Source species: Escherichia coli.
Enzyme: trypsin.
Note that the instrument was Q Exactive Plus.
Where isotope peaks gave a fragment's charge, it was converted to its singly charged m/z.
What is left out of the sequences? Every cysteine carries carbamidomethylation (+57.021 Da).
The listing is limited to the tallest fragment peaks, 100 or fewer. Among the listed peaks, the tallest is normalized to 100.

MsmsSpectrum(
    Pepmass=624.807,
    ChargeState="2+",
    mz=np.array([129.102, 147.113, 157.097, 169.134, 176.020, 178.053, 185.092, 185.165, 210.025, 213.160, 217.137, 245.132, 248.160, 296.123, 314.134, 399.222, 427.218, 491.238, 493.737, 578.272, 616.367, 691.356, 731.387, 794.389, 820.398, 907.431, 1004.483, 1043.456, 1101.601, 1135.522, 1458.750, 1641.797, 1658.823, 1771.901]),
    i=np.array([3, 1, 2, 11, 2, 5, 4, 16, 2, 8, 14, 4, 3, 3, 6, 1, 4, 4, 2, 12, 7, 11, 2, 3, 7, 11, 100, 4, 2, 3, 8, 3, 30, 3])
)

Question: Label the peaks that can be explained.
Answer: 157.097 -> int(PS-CO) | 185.092 -> int(PS) | 217.137 -> a2 | 245.132 -> b2 | 296.123 -> int(PSE-H2O) | 314.134 -> int(PSE) | 427.218 -> int(PSEL) | 491.238 -> y5 | 493.737 -> y10-H2O++ | 578.272 -> y6 | 691.356 -> y7 | 820.398 -> y8 | 907.431 -> y9 | 1004.483 -> y10 | 1135.522 -> y11

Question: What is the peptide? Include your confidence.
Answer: LMPSELSGGMAR (0.99)

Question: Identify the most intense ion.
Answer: At m/z 1004.483: y10, corresponding to the last 10 residues (PSELSGGMAR), charge 1+.

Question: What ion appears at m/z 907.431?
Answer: The peak at m/z 907.431 is assigned to y9, which represents the last 9 residues (SELSGGMAR), charge 1+.